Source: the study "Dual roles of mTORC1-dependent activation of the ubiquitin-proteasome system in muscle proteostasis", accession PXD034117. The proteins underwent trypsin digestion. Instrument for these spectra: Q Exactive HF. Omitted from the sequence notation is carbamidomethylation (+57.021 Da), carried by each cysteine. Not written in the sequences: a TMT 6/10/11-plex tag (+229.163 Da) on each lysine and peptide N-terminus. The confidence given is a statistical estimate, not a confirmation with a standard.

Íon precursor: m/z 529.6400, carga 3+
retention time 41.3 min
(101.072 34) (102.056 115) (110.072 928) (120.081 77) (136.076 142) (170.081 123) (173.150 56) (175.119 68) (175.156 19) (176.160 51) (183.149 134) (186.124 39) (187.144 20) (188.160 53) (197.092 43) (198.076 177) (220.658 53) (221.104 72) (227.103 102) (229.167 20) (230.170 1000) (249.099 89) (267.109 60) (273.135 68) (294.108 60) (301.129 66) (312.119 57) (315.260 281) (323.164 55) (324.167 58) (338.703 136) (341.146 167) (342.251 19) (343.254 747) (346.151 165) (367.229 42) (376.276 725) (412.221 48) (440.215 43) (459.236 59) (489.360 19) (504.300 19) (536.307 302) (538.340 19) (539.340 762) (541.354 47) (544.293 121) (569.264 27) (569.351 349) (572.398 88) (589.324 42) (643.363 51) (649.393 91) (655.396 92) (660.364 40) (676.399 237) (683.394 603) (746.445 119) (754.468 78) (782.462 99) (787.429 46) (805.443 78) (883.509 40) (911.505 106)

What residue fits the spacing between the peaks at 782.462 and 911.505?
The spacing comes out at 129.043. That corresponds to glutamate (E), residue mass 129.043.

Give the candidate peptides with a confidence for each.
IPENVEHYK (confidence 99%)

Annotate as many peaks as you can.
m/z 102.056: immonium E
m/z 110.072: immonium H
m/z 136.076: immonium Y
m/z 227.103: int(PE)
m/z 230.170: tag ion
m/z 249.099: int(EH-H2O)
m/z 267.109: int(EH)
m/z 273.135: int(HY-CO)
m/z 301.129: int(HY)
m/z 315.260: a1
m/z 338.703: y3 2+
m/z 341.146: int(PEN)
m/z 343.254: b1
m/z 376.276: y1
m/z 440.215: int(PENV)
m/z 539.340: y2
m/z 541.354: a3
m/z 569.351: b3
m/z 655.396: a4
m/z 676.399: y3
m/z 683.394: b4
m/z 754.468: a5
m/z 782.462: b5
m/z 787.429: y4-H2O
m/z 805.443: y4
m/z 883.509: a6
m/z 911.505: b6

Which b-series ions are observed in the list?
b1, b3, b4, b5 and b6.

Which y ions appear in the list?
y1, y2, y3 and y4.

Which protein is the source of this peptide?
Alpha-1,3/1,6-mannosyltransferase ALG2 (Alg2, Q9DBE8), residues 274 to 282.

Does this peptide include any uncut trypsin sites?
None were missed.